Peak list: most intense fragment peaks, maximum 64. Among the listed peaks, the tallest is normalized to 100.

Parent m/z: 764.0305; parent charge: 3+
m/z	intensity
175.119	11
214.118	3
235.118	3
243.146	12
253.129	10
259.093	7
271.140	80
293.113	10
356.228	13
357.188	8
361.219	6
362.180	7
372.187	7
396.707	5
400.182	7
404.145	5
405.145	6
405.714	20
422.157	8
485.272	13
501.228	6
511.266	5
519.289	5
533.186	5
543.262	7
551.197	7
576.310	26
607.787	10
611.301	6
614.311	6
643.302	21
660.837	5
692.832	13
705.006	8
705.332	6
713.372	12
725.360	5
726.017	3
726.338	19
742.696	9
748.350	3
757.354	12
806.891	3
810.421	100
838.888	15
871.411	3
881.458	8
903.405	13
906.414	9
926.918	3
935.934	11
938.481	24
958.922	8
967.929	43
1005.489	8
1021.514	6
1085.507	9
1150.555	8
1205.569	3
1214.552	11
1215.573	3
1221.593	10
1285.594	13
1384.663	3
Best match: IK[+114.0429]EEYEVAEM[+15.9949]GAPHGSASVR 99%
Chemical formula: C96H152N28O35S
Monoisotopic mass: 2289.0696 Da
Mass error: +0.0 ppm
Backbone bonds with an ion: 17 of 19
Protein match: Interferon-induced transmembrane protein 3 (Ifitm3, Q9CQW9)
Location: 23-42
Species: Mus musculus
Identified fragments: y1+ at 175.119; y3+ at 361.219; y5+ at 519.289; y6+ at 576.310; y7+ at 713.372; y7++ at 357.188; y8+ at 810.421; y8++ at 405.714; y9+ at 881.458; y10+ at 938.481; y11+ at 1085.507; y11++ at 543.262; y12+ at 1214.552; y12++ at 607.787; y13+ at 1285.594; y13++ at 643.302; y14+ at 1384.663; y14++ at 692.832; y15++ at 757.354; y16++ at 838.888; y17++ at 903.405; y18++ at 967.929; y19+++ at 726.338; b2+ at 356.228; b3+ at 485.272; b4+ at 614.311; b6+ at 906.414; b7+ at 1005.489; b9+ at 1205.569; y8-H2O++ at 396.707; y11-CH4SO+ at 1021.514; y11-CH4SO++ at 511.266; y12-CH4SO+ at 1150.555; y13-CH4SO+ at 1221.593; y13-CH4SO++ at 611.301; y14-CH4SO++ at 660.837; y15-CH4SO++ at 725.360; y15-H2O++ at 748.350; y16-CH4SO++ at 806.891; y17-CH4SO++ at 871.411; y18-CH4SO++ at 935.934; y18-H2O++ at 958.922; prec-CH4SO+++ at 742.696; int. PH at 235.118; int. EE at 259.093; int. EY at 293.113; int. K[+114.0429]E at 372.187; int. EEY-H2O at 404.145; int. AEM[+15.9949]G at 405.145; int. EEY at 422.157; int. K[+114.0429]EE at 501.228; int. EEYE at 551.197

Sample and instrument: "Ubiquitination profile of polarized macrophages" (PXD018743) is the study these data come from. The sample derives from Mus musculus. Conditions of this sample: material: macrophages; treatment: interleukin-4; extract: K-ε-GG ubiquitin remnant peptide enrichment. Proteins were subjected to digestion with trypsin. The measurements used Q Exactive as the mass spectrometer and HCD for fragmentation.